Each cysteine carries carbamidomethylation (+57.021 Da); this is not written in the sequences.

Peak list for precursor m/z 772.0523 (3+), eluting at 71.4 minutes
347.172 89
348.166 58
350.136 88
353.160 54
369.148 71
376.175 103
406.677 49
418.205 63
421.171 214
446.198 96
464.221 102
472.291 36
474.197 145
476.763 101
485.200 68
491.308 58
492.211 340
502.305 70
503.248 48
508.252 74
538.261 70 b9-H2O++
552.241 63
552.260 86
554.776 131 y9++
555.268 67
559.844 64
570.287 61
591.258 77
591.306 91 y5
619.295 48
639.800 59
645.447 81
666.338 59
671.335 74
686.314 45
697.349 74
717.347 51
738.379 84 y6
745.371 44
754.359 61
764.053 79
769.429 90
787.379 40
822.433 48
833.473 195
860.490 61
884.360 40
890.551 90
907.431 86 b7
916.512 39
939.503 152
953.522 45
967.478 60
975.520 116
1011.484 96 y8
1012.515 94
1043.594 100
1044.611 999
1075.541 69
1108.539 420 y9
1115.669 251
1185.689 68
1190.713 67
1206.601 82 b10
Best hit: KEELFEMVSIPSWFTVDTR
ID confidence: probable
Modified residues: none | Precursor mass error: -0.0 ppm | Share of listed intensity explained: 16% | Cleavages seen: 5 of 18 | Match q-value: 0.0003 | Residues the ladder does not order: K1-M7, V8-I10, S12-W13, T15-R19

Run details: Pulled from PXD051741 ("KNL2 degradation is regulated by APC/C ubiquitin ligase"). The sample was prepared from Arabidopsis thaliana. Conditions of this sample: extract: IgG bead affinity purification, in-gel tryptic digest. The protease here was trypsin. Measurements were performed with maXis as the instrument.